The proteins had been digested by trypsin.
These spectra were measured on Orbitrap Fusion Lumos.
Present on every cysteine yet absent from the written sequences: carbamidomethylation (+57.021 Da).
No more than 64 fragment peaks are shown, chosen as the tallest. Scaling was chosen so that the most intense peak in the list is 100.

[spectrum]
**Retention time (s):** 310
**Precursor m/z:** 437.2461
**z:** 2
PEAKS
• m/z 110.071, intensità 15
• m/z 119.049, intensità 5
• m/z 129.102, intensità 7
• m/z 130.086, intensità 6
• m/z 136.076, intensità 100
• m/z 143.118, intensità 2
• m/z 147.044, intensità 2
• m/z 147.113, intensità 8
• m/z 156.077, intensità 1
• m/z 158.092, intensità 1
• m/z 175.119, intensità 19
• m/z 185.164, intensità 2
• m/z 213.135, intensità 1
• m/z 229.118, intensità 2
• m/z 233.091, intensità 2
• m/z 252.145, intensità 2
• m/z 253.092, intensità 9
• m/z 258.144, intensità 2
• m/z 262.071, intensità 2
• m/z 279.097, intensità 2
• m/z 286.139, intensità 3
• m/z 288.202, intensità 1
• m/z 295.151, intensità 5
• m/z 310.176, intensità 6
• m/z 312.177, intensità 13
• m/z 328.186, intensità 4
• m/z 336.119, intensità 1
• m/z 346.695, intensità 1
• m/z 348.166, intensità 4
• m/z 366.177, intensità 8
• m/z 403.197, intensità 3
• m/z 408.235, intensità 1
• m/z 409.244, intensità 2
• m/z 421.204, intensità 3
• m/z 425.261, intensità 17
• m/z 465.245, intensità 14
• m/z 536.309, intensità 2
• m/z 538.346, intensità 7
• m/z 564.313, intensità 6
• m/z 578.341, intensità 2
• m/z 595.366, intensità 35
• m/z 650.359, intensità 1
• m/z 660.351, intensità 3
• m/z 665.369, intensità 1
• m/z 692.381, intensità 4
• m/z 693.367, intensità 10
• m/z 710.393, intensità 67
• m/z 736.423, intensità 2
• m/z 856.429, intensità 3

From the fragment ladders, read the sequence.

Precursor: m/z 437.2461; charge: 2+; neutral mass: 872.478 Da.

y series, reading in from the C-terminus, initial value water plus a proton (19.018):
y1 147.113: +128.095 = K
y2 310.176: +163.063 = Y
y3 409.244: +99.068 = V
y(n) 736.423: +327.179 = a stretch of undetermined residues
Last y ion to MH+: 137.06 = H

b ladder, starting at 1.007 for a proton, read from the N-terminus:
b2 253.092: +252.085 = a gap (could be D + H, in either order)
b3 366.177: +113.085 = L/I
b4 465.245: +99.068 = V
b5 564.313: +99.068 = V
Remainder from the last b ion to MH+ minus water: 291.16 = a gap (could be K + Y, in either order)

b 253.092 plus y 736.423 differs from the neutral mass plus two protons by 115.02 = D

The assignment is HDLVVYK, and calculation gives its mass as 872.476 Da. The mass differences alone cannot distinguish L from I.

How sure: 99%
Peak annotations: 110.071 immonium H; 129.102 y1-18; 130.086 y1-17; 136.076 immonium Y; 147.113 y1; 229.118 internal DL; 253.092 b2; 310.176 y2; 328.186 internal DLV; 348.166 b3-18; 366.177 b3; 409.244 y3; 465.245 b4; 564.313 b5; 736.423 y6